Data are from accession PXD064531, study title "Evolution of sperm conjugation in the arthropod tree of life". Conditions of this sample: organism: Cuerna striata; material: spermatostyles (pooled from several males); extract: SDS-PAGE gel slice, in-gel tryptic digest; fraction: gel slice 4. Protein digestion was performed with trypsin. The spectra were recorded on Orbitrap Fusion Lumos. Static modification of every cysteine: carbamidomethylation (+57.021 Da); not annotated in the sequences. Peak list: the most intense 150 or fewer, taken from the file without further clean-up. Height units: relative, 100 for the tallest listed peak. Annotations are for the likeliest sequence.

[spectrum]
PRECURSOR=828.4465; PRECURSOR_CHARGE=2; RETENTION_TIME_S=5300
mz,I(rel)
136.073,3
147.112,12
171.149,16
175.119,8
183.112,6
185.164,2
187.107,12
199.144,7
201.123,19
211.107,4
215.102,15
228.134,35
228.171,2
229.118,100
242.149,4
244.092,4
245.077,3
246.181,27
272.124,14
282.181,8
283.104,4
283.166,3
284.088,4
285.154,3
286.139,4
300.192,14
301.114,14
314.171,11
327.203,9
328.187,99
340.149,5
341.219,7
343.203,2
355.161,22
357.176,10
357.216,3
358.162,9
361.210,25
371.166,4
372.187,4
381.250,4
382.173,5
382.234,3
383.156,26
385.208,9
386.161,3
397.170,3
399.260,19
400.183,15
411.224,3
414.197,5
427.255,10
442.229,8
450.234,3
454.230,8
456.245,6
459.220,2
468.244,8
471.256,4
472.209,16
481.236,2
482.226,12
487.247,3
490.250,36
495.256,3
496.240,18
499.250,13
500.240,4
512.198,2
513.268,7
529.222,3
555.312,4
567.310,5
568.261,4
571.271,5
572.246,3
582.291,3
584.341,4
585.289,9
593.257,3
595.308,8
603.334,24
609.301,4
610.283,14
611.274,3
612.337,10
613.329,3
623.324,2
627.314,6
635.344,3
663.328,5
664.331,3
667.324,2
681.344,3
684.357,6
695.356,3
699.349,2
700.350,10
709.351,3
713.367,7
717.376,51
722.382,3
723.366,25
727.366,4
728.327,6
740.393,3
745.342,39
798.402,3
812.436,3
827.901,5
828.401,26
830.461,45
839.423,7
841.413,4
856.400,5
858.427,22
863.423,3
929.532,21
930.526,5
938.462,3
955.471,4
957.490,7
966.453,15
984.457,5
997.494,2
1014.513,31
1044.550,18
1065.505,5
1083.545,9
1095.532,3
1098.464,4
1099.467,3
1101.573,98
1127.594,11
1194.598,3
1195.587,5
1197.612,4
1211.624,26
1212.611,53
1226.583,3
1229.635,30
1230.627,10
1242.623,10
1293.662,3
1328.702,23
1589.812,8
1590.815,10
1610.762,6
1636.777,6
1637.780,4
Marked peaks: 147.11 = y1, 171.15 = VV-CO internal, 187.11 = DV-CO internal, 199.14 = VV internal, 201.12 = a2, 211.11 = b2-H2O, 215.10 = DV internal, 228.13 = VQ internal, 228.17 = y2-H2O, 229.12 = b2, 245.08 = ED internal, 246.18 = y2, 272.12 = GDV internal, 285.15 = VQG internal, 300.19 = a3, 301.11 = QGD internal, 314.17 = DVV internal, 327.20 = VVQ internal, 328.19 = b3, 340.15 = IED-H2O internal, 341.22 = LNI internal, 357.18 = NIE internal, 358.16 = IED internal, 361.21 = y3, 385.21 = GDVL internal, 399.26 = a4, 400.18 = VQGD internal, 427.26 = b4, 442.23 = DVVQ internal, 490.25 = y4, 555.31 = b5, 584.34 = a6, 595.31 = b6-NH3, 603.33 = y5, 612.34 = b6, 700.35 = y6-NH3, 709.35 = b7-H2O, 717.38 = y6, 727.37 = b7, 830.46 = y7, 929.53 = y8, 1044.55 = y9, 1101.57 = y10, 1211.62 = y11-H2O, 1212.61 = y11-NH3, 1229.64 = y11, 1328.70 = y12
Matches:
- IDVVQGDVLNIEDVK	0.99
Mods: none | Chemical formula: C72H122N18O26 | Monoisotopic mass: 1654.8778 Da | From protein: NAD(P)-binding domain-containing protein (g.32845, A0A1B6FYX7) | Position in protein: 46-60 | Precursor neutral mass: 1654.878 Da | Order not fixed by the main ion series: I1-D2